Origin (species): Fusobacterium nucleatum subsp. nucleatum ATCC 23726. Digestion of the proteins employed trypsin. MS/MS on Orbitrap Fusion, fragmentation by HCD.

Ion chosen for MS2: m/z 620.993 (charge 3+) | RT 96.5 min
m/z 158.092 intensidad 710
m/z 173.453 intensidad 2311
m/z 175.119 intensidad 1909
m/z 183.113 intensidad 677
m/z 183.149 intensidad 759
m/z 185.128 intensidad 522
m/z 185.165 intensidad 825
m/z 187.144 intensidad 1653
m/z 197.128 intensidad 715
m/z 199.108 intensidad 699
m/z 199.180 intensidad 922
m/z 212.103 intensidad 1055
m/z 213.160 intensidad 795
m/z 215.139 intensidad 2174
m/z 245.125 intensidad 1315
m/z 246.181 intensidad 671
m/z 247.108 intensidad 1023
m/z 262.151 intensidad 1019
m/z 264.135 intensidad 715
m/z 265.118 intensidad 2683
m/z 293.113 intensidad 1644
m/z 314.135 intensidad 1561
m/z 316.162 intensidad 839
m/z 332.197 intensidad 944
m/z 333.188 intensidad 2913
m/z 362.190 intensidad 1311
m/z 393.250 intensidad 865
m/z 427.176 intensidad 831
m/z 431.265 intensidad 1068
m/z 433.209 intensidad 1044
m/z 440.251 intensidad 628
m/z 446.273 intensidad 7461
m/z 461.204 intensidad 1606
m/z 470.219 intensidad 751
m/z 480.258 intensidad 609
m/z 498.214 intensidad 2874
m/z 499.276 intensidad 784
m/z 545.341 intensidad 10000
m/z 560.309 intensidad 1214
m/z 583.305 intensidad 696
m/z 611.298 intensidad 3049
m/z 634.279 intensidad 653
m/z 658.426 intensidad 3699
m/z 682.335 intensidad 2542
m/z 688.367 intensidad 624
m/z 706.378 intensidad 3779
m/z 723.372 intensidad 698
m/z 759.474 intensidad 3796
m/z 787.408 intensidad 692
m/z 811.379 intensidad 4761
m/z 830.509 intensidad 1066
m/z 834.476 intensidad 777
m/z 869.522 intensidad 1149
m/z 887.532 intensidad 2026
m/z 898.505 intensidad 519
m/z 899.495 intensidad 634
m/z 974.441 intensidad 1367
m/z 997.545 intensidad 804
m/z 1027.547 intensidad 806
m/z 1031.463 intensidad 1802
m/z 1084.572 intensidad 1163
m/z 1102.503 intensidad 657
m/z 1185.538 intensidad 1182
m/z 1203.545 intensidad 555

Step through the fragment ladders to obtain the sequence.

Precursor: m/z 620.993; charge: 3+; neutral mass: 1859.957 Da.

y series, C-terminal residue first, counted from water plus a proton (19.018):
y1 175.119: +156.101 = R
y2 262.151: +87.032 = S
y3 333.188: +71.037 = A
y4 446.273: +113.085 = L/I
y5 545.341: +99.068 = V
y6 658.426: +113.085 = L/I
y7 759.474: +101.048 = T
y8 830.509: +71.035 = A
y9 887.532: +57.023 = G
What is left from the last y ion to MH+: 973.43 = unidentified residues

Reading the b ions from the N-terminus, with a proton (1.007) as the start:
b(n) 427.176: +426.169 = unidentified residues
b(n) 498.214: +71.038 = A
b(n) 611.298: +113.084 = L/I
b(n) 682.335: +71.037 = A
b(n) 811.379: +129.044 = E
b(n) 974.441: +163.062 = Y
b(n) 1031.463: +57.022 = G
b(n) 1102.503: +71.040 = A
b(n) 1203.545: +101.042 = T

These steps get as far as [426.169 Da]ALAEYGATLVLASR, leaving the gaps open. Any L could be I.

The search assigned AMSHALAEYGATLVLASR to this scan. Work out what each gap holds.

AMSH weighs 426.169, for the gap of 426.169.
Whole peptide: calculated 1859.956 Da, measured 1859.957.

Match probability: 0.99
What each peak is: 158.092 [y1-NH3] | 175.119 [y1] | 185.128 [int(AL)] | 185.165 [int(LV-CO)] | 187.144 [int(TL-CO)] | 197.128 [int(TL-H2O)] | 213.160 [int(LV)] | 215.139 [int(TL)] | 245.125 [y2-NH3] | 262.151 [y2] | 265.118 [int(EY-CO)] | 293.113 [int(EY)] | 316.162 [y3-NH3] | 333.188 [y3] | 427.176 [b4] | 446.273 [y4] | 470.219 [a5] | 498.214 [b5] | 545.341 [y5] | 583.305 [a6] | 611.298 [b6] | 658.426 [y6] | 682.335 [b7] | 759.474 [y7] | 811.379 [b8] | 830.509 [y8] | 869.522 [y9-H2O] | 887.532 [y9] | 974.441 [b9] | 1031.463 [b10] | 1102.503 [b11] | 1185.538 [b12-H2O] | 1203.545 [b12]